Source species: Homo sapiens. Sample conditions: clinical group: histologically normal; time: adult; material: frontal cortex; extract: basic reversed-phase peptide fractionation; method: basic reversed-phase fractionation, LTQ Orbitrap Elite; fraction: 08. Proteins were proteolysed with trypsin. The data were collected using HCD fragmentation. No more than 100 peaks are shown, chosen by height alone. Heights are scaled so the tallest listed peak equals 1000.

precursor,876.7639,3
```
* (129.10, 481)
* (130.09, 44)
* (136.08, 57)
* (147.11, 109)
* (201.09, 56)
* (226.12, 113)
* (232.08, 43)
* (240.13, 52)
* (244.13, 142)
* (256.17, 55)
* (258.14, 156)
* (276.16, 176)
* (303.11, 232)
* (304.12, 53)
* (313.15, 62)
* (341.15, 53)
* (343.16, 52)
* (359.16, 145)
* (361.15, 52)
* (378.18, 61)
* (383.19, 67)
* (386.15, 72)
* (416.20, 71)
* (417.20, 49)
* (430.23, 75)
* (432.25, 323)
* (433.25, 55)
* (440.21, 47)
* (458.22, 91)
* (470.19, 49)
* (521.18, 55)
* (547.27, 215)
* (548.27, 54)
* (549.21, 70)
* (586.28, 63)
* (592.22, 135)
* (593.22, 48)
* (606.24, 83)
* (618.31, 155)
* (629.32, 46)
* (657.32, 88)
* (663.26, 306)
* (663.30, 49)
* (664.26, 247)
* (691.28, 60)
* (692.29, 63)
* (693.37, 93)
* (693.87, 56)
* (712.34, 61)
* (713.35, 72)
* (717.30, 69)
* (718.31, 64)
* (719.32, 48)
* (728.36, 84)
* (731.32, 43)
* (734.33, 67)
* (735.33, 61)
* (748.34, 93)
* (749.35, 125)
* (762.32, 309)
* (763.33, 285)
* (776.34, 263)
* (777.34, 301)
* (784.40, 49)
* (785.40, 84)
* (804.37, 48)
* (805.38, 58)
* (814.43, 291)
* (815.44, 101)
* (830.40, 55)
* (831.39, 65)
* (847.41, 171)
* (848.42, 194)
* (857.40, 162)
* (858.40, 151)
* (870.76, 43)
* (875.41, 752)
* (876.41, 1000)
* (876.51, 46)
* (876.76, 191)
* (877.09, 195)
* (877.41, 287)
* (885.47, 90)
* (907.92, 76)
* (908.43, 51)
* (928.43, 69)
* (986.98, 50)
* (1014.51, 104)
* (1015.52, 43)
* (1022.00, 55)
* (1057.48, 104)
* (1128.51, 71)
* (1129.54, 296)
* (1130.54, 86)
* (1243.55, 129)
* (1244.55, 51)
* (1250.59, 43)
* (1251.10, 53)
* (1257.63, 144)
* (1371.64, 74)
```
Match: KDDVQAAEAEAN(deam)KKDEAPVADGVEK - 99%
Modifications: deamidation on N12
Formula: C109H178N30O45
Theoretical neutral mass: 2627.2562 Da
Protein: Neuromodulin (GAP43, P17677)
Position in protein: 56-80
Precursor neutral mass: 2627.270 Da
Fragment matches:
y1-H2O+ 129.10
y4+ 432.25
y11+ 1129.54
y8+ 814.43
y5+ 547.27
precursor+++ iso1 877.09
precursor+++ 876.76
y2+ 276.16
b8+ 857.40
y2-H2O+ 258.14
y6+ 618.31
b8+ iso1 858.40
b3+ 359.16
y12+ 1257.63
b2+ 244.13
b12+ 1243.55
b2-H2O+ 226.12
y1+ 147.11
b10+ 1057.48
y10+ 1014.51
y8+ iso1 815.44
y13++ 693.37
b4+ 458.22
y9+ 885.47
b6+ 657.32
y11+ iso1 1130.54
b7+ 728.36
b17++ 907.92
a4+ 430.23
b13+ 1371.64
b11+ 1128.51
b9+ 928.43
PVAD internal 383.19
b5+ 586.28
AE internal 201.09
y13++ iso1 693.87
y20++ 1022.00
y4+ iso1 433.25
y5+ iso1 548.27
b3-H2O+ 341.15
DVQ internal 343.16
b17++ iso1 908.43
b12+ iso1 1244.55
b4-H2O+ 440.21
y12++ 629.32
y1-NH3+ 130.09
y10+ iso1 1015.52
precursor-H2O+++ 870.76
y24++ 1250.59